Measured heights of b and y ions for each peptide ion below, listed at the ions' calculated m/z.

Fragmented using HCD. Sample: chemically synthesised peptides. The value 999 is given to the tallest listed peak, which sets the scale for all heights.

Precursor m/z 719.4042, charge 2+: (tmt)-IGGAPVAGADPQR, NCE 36
175.1190 120 y1+
343.2543 90 b1+
400.2303 999 y3+
457.2972 70 b3+
528.3343 150 b4+
625.3871 10 b5+
714.3529 10 y7+
724.4555 50 b6+
795.4926 30 b7+
852.5141 20 b8+
910.4741 30 y9+
923.5512 20 b9+
1038.5781 180 b10+
1095.5542 40 y12+

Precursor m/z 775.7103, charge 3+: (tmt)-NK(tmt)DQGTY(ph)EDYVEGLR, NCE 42
175.1190 589 y1+
288.2030 40 y2+
344.2131 160 b1+
345.2245 549 y3+
351.2392 70 b2++
408.7526 999 b3++
472.7819 140 b4++
474.2671 130 y4+
501.2926 120 b5++
551.8165 100 b6++
573.3355 80 y5+
673.3313 40 b7++
736.3988 629 y6+
737.8526 70 b8++
795.3661 370 b9++
851.4258 120 y7+
876.8978 50 b10++
944.5566 40 b4+
980.4683 70 y8+
1076.0060 30 b14++
1223.4980 20 y9+
1381.5671 40 y11+

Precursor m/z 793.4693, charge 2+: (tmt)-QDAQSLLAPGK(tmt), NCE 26
358.2288 120 b1+
376.2757 60 y1+
433.2972 20 y2+
473.2557 290 b2+
530.3500 999 y3+
544.2928 100 b3+
601.3871 370 y4+
672.3514 150 b4+
714.4711 190 y5+
759.3834 130 b5+
827.5552 70 y6+
872.4675 220 b6+
914.5872 120 y7+
985.5516 340 b7+
1042.6458 50 y8+
1056.5887 589 b8+
1113.6830 140 y9+
1210.6630 20 b10+
1228.7098 70 y10+

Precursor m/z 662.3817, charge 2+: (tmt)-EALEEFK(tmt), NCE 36
359.2128 999 b1+
376.2757 819 y1+
430.2499 889 b2+
523.3442 839 y2+
543.3340 639 b3+
652.3867 529 y3+
672.3766 759 b4+
781.4293 619 y4+
801.4192 889 b5+
894.5134 519 y5+
948.4876 380 b6+
965.5505 819 y6+

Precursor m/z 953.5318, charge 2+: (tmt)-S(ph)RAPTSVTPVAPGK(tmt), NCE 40
376.2757 240 y1+
433.2972 70 y2+
530.3500 999 y3+
601.3871 330 y4+
700.4555 10 y5+
755.4512 20 y13++
797.5082 210 y6+
898.5559 60 y7+
1084.6564 10 y9+
1282.7568 20 y11+
1353.7939 10 y12+

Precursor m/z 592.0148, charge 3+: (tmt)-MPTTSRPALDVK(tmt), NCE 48
361.2107 999 b1+
376.2757 589 y1+
452.2496 50 b6++
458.2635 50 b2+
475.3441 859 y2+
559.3112 220 b3+
590.3711 270 y3+
650.3500 80 b10++
658.8904 20 y10++
660.3588 150 b4+
703.4551 140 y4+
707.4168 90 y11++
747.3909 70 b5+
774.4922 120 y5+
871.5450 240 y6+

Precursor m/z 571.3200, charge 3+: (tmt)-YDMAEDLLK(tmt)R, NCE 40
175.1190 280 y1+
266.6920 10 y2++
323.2341 10 y3++
379.7761 999 y4++
393.2336 60 b1+
437.2896 180 y5++
508.2605 310 b2+
532.3768 20 y2+
537.3295 30 y7++
602.8497 250 y8++
639.3010 150 b3+
645.4609 20 y3+
660.3632 80 y9++
710.3381 140 b4+
758.5450 30 y4+
769.4205 130 b9++
839.3807 80 b5+
873.5719 20 y5+
954.4076 360 b6+
1002.6145 20 y6+
1067.4917 40 b7+
1073.6516 10 y7+
1180.5757 20 b8+
1319.7190 20 y9+

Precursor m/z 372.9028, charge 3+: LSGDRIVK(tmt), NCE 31
201.1234 20 b2+
372.7683 120 y4++
376.2757 100 y1+
430.2818 10 y5++
458.7925 300 y6++
475.3441 90 y2+
502.3085 999 y7++
588.4282 50 y3+

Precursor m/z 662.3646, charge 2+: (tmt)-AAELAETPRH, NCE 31
156.0768 709 y1+
301.2073 230 b1+
372.2444 120 b2+
409.2306 280 y3+
501.2870 250 b3+
510.2783 430 y4+
584.8298 999 b9++
614.3711 190 b4+
685.4082 170 b5+
710.3580 110 y6+
814.4508 470 b6+
823.4421 180 y7+
915.4985 310 b7+
952.4847 110 y8+
1023.5218 210 y9+

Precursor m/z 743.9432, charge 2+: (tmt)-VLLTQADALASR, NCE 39
175.1190 280 y1+
262.1510 70 y2+
329.2386 719 b1+
333.1881 60 y3+
442.3227 559 b2+
446.2722 50 y4+
517.3093 999 y5+
555.4067 380 b3+
632.3362 60 y6+
656.4544 190 b4+
703.3734 90 y7+
784.5130 100 b5+
831.4319 90 y8+
855.5501 50 b6+
932.4796 230 y9+
970.5771 280 b7+
1041.6141 150 b8+
1045.5636 200 y10+
1154.6982 40 b9+
1158.6477 350 y11+
1225.7354 20 b10+
1312.7673 40 b11+

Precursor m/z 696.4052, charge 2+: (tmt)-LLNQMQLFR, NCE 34
175.1190 959 y1+
322.1874 160 y2+
343.2543 929 b1+
435.2714 130 y3+
456.3383 440 b2+
525.2817 10 y8++
563.3300 110 y4+
570.3813 390 b3+
694.3705 160 y5+
698.4398 999 b4+
822.4291 170 y6+
829.4803 559 b5+
936.4720 549 y7+
957.5389 769 b6+
1049.5560 879 y8+
1070.6229 310 b7+
1217.6914 250 b8+

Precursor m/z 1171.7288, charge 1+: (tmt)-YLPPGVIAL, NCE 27
393.2336 110 b1+
506.3176 539 b2+
569.3657 20 y6+
603.3704 90 b3+
666.4185 999 y7+
757.4446 40 b5+
779.5026 80 y8+
856.5130 170 b6+
969.5970 140 b7+
1040.6342 90 b8+

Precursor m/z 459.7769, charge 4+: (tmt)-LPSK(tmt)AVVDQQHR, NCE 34
156.5926 20 y2++
175.1190 210 y1+
284.6512 20 y4++
312.1779 140 y2+
318.1702 20 y8+++
342.1646 30 y5++
343.2543 160 b1+
391.6988 30 y6++
440.2365 110 y3+
441.2330 20 y7++
442.8021 739 b4++
478.3207 999 b5++
498.6177 20 y11+++
527.8549 629 b6++
568.2950 150 y4+
577.3891 80 b7++
634.9026 220 b8++
683.3220 260 y5+
698.9318 30 b9++
782.3904 120 y6+
881.4588 20 y7+

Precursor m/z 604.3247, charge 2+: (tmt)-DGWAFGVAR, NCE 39
175.1190 380 y1+
246.1561 50 y2+
345.1971 589 b1+
402.2186 40 b2+
549.3143 50 y5+
588.2979 110 b3+
620.3515 60 y6+
659.3350 260 b4+
806.4034 90 b5+
863.4523 999 y8+
962.4933 100 b7+
1033.5304 80 b8+